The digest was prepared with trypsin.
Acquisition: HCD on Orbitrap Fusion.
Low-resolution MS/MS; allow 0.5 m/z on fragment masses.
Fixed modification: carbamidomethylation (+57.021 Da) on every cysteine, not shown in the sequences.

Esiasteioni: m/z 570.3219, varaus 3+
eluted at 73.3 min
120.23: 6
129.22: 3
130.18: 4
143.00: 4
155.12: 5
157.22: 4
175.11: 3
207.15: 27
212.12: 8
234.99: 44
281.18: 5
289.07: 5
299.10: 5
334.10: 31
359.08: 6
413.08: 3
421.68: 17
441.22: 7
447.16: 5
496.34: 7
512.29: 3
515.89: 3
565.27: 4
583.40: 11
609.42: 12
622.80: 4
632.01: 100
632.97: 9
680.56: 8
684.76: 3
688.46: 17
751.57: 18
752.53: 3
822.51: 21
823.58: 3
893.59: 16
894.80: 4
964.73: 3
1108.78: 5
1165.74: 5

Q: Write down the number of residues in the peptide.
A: 18 residues long.

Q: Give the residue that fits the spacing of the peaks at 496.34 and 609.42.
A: Difference 113.08, in line with leucine or isoleucine (L/I) (residue mass 113.08).

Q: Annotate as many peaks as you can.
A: y14(2+) (632.01), b2 (234.99), b3 (334.10), a2 (207.15), y8 (822.51), y7 (751.57), y15(2+) (688.46), y14(3+) (421.68), y9 (893.59), y5 (609.42), y13(2+) or b6-18 (583.40), y6 (680.56), y4 (496.34), y3 (359.08), immonium F (120.23), y12 (1108.78), y13 (1165.74), y1-18 (157.22), y7 isotope (752.53), y10 (964.73), y8 isotope (823.58), y1 (175.11)

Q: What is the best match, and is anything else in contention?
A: SFVLPGGSAAAAALHLAR
Posterior probability: 0.99
Lower-ranked matches: none

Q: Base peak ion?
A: The signal at m/z 632.01 corresponds to y14(2+), namely the last 14 residues (PGGSAAAAALHLAR), charge 2+.

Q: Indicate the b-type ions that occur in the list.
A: b2 and b3.